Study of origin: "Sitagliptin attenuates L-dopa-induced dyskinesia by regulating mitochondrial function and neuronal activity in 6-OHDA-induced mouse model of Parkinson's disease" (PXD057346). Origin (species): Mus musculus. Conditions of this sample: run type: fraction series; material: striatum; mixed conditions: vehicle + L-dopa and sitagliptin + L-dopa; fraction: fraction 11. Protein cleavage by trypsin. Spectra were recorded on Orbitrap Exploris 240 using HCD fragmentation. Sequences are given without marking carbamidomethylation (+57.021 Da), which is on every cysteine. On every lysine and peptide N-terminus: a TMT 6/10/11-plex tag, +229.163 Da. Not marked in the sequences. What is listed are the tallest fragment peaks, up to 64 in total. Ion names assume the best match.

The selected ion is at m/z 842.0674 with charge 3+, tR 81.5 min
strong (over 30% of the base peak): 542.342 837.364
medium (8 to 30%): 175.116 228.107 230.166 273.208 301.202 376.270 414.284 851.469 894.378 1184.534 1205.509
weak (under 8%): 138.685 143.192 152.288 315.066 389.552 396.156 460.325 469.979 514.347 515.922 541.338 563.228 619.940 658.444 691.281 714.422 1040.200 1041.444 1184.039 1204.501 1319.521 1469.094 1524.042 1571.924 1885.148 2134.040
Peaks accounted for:
| m/z | ion |
|---|---|
| 175.116 | y1 +R |
| 563.228 | y4 +NCN |
| 894.378 | y7 +SLM |
| 1041.444 | y8 +F |
| 1204.501 | y9 +Y |
| 1319.521 | y10 +D |
| 837.364 | y13++ +PTR |
| 301.202 | b1 +A |
| 414.284 | b2 +L |
| 542.342 | b3 +Q |
| 851.469 | b6 +PPD |
| 273.208 | a1 |
| 514.347 | a3 |
| 230.166 | intact tag |
| 1205.509 | y9 13C |
Best hit: ALQPPDPTRDYFSLMNCNR (99%)
Chemical formula: C106[13C]4H171N30[15N]O33S2 | Intensity explained: 62% | Cleavages seen: 10 of 18 | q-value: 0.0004 | Taxon: Mus musculus